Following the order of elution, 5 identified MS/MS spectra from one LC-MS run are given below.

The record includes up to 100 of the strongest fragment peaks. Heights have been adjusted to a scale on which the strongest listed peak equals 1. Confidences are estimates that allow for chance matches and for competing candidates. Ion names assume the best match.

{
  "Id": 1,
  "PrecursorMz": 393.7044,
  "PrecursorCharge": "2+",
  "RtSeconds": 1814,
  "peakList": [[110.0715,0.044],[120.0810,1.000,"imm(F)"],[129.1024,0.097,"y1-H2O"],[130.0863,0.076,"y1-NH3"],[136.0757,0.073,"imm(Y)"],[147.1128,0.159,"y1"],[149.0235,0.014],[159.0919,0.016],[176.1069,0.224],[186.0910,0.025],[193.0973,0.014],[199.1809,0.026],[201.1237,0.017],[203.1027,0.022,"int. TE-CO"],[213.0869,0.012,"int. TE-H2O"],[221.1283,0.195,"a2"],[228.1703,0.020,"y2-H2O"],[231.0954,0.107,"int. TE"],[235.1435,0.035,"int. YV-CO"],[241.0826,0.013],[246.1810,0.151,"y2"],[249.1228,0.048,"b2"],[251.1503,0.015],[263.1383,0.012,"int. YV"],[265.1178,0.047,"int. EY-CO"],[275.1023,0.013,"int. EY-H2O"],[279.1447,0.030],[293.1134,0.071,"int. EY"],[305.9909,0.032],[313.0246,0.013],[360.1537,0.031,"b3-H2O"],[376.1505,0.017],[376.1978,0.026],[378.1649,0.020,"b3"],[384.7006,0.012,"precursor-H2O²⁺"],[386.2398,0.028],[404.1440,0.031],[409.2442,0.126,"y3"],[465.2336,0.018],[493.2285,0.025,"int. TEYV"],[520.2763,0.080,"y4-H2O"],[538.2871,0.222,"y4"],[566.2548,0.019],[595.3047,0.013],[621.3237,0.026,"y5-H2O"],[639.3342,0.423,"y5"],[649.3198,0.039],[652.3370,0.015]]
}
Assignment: FTEYVK (very strong, 99%)
Modified residues: none
Precursor mass error: -2.2 ppm
Residues the ladder does not order: none

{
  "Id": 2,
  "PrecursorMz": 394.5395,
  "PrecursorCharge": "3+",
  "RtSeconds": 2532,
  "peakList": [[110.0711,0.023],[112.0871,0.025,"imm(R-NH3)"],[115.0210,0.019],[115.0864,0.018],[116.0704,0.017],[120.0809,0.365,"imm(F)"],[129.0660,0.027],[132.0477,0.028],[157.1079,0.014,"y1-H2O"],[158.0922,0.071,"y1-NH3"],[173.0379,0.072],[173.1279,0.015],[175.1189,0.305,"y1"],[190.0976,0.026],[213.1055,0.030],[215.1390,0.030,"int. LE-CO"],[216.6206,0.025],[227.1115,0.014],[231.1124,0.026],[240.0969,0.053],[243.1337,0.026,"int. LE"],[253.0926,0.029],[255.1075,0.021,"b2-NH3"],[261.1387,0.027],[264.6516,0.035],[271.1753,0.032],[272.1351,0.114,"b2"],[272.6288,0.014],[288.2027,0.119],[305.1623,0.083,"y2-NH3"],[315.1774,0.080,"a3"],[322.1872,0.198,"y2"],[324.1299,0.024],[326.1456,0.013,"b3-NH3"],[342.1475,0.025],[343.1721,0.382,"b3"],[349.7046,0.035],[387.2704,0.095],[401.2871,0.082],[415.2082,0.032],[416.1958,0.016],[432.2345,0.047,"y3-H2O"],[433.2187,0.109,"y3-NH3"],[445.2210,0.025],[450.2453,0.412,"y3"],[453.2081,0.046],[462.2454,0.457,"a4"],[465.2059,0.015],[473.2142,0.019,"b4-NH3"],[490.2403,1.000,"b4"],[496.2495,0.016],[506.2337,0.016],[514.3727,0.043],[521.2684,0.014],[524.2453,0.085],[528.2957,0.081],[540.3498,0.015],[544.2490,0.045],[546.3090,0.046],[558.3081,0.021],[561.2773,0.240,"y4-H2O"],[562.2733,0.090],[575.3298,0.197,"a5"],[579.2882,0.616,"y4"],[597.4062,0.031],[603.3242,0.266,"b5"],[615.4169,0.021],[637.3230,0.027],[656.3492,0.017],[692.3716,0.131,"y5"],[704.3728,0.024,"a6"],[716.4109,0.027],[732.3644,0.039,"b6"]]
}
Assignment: RDAFLEQFR (very strong, 99%)
Modified residues: none
Precursor mass error: -1.9 ppm
Residues the ladder does not order: R1-D2

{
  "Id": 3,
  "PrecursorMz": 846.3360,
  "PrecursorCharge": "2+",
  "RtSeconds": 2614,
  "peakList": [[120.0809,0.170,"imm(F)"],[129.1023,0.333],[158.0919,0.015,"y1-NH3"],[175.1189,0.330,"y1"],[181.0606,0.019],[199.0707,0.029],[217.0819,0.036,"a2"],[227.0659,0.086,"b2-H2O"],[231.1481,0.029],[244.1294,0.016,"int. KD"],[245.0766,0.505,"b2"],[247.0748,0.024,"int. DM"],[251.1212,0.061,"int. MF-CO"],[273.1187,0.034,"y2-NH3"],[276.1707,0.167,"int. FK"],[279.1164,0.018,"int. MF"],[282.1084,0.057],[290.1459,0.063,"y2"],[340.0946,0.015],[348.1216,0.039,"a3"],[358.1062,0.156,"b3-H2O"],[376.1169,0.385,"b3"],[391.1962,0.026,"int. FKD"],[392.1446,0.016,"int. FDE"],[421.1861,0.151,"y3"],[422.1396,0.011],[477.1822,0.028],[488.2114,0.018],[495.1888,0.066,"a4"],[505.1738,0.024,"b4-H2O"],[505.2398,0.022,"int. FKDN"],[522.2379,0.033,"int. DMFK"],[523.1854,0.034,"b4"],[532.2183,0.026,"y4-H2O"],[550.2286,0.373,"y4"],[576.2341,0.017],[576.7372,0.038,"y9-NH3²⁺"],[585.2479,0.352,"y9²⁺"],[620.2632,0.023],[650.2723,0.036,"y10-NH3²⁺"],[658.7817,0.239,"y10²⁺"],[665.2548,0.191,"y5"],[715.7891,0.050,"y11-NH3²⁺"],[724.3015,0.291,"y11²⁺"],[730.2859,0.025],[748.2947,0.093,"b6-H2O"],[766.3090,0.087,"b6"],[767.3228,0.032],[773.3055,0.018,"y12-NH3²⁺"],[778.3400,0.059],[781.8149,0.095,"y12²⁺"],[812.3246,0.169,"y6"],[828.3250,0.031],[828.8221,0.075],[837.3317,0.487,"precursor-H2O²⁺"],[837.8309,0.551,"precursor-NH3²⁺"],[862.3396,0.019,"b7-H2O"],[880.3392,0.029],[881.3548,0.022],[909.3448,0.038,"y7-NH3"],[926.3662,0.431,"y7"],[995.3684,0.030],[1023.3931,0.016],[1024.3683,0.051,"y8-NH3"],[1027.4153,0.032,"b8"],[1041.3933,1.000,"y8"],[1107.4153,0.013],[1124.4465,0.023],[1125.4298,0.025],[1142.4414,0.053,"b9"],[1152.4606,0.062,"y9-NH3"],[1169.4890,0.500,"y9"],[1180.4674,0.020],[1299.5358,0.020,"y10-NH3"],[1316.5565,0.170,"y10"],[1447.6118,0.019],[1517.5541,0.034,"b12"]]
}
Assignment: EDMFKDNFDEMDR (very strong, 99%)
Modified residues: none
Precursor mass error: -1.7 ppm
Residues the ladder does not order: none

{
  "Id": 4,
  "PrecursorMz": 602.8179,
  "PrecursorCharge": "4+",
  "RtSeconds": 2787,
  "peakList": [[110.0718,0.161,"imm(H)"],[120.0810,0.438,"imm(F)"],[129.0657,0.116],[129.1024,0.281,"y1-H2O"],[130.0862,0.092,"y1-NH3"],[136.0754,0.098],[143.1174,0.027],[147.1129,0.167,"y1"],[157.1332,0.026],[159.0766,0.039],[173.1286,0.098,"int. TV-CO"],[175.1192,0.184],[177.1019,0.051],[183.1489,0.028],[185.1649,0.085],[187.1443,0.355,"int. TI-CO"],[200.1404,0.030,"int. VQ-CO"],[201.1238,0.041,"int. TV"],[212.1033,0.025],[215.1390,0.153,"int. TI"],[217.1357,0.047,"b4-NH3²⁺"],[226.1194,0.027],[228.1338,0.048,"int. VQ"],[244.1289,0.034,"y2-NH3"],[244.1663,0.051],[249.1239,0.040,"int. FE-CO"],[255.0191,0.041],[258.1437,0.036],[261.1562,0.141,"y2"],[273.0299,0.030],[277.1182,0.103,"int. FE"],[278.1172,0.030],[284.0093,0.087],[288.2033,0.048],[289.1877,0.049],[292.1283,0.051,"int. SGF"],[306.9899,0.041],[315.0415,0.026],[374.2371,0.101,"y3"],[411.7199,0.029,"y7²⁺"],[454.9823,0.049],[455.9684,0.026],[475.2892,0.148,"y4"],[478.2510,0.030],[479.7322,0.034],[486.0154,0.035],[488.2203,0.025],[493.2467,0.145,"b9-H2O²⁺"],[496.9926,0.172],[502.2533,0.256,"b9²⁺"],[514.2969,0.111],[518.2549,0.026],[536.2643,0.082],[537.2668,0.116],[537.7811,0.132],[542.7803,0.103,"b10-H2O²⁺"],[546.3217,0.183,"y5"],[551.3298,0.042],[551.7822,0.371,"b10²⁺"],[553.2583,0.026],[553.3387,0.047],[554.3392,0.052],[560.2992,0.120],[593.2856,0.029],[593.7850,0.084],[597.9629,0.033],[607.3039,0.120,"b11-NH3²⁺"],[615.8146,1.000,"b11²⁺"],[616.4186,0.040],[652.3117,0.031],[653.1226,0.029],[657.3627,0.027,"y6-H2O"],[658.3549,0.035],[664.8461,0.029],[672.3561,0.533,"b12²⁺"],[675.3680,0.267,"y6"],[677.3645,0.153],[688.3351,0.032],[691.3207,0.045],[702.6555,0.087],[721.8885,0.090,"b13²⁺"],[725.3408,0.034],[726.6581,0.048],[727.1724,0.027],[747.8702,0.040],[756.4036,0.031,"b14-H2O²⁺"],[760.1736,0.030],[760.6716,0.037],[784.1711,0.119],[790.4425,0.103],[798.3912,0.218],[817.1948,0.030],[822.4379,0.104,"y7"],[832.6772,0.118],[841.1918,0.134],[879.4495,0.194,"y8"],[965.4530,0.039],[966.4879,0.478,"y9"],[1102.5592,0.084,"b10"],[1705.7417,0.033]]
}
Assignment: KHLAEHADTVQLVSGFEATINK (very strong, 99%)
Modified residues: none
Precursor mass error: -2.9 ppm
Residues the ladder does not order: K1-T9

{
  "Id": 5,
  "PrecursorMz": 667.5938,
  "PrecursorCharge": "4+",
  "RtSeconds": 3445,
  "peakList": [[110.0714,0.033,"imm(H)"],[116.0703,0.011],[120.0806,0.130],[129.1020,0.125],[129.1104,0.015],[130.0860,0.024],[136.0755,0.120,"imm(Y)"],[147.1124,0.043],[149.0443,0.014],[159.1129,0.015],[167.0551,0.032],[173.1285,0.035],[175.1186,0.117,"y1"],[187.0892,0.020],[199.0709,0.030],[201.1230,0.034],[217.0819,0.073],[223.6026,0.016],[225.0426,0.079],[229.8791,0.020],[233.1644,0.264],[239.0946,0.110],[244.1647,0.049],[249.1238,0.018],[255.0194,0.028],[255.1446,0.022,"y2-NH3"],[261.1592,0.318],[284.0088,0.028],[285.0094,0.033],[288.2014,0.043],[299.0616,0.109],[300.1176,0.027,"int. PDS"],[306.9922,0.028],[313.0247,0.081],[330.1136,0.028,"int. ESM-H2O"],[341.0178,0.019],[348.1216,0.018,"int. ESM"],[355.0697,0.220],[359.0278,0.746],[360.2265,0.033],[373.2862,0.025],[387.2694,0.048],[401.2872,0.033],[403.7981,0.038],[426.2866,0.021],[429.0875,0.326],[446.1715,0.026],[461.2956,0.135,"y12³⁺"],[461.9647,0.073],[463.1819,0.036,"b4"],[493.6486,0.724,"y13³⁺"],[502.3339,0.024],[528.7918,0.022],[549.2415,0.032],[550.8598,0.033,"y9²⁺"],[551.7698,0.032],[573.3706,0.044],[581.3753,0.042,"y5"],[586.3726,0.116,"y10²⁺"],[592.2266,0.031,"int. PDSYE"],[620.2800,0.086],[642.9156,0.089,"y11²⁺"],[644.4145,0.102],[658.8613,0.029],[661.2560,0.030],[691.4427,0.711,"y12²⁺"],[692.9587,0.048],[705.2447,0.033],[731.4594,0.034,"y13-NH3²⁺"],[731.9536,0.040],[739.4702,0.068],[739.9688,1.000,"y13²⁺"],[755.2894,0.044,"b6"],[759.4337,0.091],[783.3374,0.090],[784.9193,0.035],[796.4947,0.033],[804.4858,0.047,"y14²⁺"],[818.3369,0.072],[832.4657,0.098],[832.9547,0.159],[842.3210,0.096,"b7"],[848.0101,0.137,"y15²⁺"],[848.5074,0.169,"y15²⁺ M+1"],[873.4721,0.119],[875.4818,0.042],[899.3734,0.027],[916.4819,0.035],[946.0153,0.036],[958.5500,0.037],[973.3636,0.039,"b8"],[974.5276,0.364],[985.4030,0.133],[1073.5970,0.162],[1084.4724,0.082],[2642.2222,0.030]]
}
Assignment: YPDSYESMSEPPIAHLLRPVLPR (very strong, 99%)
Modified residues: none
Precursor mass error: -2.5 ppm
Residues the ladder does not order: Y1-S4, Y5-E6, H15-R18, P19-P22

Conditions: The sample under study is from Homo sapiens. Digestion protease: trypsin. MS2 fragmentation method: HCD.